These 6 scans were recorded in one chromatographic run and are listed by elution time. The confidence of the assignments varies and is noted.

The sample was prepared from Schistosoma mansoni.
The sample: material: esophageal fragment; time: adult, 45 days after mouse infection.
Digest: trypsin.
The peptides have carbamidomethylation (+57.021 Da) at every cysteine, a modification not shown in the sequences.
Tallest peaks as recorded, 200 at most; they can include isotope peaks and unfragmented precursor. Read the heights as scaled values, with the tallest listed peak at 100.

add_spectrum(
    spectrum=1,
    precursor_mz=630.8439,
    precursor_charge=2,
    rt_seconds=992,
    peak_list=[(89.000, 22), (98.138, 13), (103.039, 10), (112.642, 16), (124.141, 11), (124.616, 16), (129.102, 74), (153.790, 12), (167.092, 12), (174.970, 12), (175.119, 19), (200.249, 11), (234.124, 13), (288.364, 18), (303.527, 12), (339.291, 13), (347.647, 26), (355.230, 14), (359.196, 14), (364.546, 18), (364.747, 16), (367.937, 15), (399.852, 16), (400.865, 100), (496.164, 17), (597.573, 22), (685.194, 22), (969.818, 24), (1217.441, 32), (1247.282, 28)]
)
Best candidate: no confident match

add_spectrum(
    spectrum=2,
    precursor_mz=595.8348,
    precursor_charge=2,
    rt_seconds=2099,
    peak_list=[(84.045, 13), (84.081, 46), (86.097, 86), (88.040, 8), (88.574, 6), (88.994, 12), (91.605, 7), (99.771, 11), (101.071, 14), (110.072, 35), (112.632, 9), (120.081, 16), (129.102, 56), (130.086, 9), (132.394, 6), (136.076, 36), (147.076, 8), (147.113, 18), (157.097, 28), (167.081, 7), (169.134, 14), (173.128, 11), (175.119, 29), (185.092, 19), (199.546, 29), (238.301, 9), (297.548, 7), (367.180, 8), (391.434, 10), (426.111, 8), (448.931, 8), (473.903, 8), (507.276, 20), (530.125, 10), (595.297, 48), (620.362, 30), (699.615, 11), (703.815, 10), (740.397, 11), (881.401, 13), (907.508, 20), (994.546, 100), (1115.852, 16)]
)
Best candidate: VPSSSILATTSK (prob. 0.90)
PTMs: none
Precursor error: -0.3 ppm
Protein match: Putative cullin-2 (Cul-2) (A0A3Q0KI58)
Ions assigned:
- imm K-NH3, 84.081
- imm L/I, 86.097
- y1-H2O, 129.102
- y1-NH3, 130.086
- y1, 147.113
- a2, 169.134
- y5, 507.276
- y6, 620.362
- y9, 907.508
- y10, 994.546

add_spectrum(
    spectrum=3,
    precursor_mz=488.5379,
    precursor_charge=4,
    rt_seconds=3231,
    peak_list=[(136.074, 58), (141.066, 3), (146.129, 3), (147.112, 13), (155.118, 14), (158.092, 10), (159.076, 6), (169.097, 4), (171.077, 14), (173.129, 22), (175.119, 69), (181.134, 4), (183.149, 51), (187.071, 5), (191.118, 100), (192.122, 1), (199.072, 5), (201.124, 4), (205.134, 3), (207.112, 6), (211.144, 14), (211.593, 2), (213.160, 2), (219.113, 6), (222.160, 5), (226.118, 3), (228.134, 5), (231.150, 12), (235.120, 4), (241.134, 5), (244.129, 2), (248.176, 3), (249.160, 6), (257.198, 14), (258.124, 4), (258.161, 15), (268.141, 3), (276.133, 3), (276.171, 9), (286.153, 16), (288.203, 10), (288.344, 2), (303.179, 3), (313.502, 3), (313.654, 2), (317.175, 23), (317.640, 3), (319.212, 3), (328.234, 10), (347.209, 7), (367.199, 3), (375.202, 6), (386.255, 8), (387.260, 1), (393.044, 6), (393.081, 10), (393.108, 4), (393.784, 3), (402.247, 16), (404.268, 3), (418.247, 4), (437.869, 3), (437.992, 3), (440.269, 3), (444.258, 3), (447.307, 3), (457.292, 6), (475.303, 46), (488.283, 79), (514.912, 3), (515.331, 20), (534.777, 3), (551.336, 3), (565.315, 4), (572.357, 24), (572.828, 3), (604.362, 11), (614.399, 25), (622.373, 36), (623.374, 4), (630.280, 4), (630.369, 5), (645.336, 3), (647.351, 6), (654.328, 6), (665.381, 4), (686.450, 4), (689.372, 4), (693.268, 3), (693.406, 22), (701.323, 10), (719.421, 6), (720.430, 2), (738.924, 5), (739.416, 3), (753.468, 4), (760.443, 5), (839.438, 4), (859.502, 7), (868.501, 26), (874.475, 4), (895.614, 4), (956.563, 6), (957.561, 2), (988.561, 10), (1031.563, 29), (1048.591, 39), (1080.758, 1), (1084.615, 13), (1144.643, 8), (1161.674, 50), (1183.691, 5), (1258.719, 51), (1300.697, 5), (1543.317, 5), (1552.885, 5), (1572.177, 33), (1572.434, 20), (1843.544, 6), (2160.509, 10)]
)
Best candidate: unknown

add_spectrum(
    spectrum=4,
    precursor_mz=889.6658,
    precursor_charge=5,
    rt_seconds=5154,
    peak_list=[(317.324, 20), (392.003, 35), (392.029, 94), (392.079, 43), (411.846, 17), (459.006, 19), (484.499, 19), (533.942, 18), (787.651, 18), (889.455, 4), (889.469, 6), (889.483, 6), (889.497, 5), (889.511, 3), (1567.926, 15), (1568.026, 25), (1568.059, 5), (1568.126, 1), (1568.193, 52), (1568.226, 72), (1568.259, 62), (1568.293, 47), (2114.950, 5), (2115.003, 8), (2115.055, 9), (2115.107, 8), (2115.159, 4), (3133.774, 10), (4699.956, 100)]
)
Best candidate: unknown

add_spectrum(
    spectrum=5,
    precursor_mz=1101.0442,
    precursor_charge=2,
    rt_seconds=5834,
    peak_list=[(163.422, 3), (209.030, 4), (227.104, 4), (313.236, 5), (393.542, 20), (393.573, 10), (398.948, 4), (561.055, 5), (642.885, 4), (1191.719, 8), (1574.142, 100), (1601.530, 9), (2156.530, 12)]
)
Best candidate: no reliable match

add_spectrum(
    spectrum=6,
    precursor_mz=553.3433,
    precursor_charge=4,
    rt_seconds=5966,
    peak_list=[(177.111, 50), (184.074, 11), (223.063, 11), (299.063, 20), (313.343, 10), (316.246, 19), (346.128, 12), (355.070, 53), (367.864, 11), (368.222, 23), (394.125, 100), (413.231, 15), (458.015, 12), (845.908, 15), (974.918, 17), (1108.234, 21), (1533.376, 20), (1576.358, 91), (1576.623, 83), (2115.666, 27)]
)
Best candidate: none found